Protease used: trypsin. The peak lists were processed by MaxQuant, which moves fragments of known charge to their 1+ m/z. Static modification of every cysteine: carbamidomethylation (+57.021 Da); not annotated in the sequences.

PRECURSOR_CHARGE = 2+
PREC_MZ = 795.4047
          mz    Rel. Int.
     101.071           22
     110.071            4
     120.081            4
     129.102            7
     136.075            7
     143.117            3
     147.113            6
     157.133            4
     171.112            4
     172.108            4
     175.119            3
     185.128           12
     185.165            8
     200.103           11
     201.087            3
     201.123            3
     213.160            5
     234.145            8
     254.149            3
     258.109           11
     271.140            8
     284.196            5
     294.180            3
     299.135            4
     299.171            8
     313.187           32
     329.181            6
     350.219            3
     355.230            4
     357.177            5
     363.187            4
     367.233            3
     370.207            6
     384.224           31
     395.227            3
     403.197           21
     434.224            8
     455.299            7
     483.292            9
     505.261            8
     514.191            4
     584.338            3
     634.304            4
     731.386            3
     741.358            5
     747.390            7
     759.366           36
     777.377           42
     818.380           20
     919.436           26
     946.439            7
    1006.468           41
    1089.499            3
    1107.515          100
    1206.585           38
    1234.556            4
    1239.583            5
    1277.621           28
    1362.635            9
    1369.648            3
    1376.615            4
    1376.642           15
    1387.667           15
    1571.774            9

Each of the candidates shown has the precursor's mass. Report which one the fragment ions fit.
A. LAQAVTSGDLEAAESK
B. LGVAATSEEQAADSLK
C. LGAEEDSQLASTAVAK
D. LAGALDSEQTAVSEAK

Answer: A, LAQAVTSGDLEAAESK. Matched ions (b and y): 17 for A, 2 for B, 2 for C and 5 for D.

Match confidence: 99%
Matched peaks:
101.071 → imm Q
129.102 → y1-H2O+
143.117 → internal-AV-CO
147.113 → y1+
157.133 → a2+
171.112 → internal-AV
172.108 → internal-AQ-CO
185.128 → b2+
200.103 → internal-AQ
201.087 → internal-EA
201.123 → internal-VT
234.145 → y2+
271.140 → internal-AQA
299.171 → internal-QAV
313.187 → b3+
363.187 → y3+
370.207 → internal-AQAV
384.224 → b4+
434.224 → y4+
455.299 → a5+
483.292 → b5+
505.261 → y5+
584.338 → b6+
634.304 → y6+
747.390 → y7+
919.436 → y9+
1006.468 → y10+
1089.499 → y11-H2O+
1107.515 → y11+
1206.585 → y12+
1277.621 → y13+
1387.667 → y14-H2O+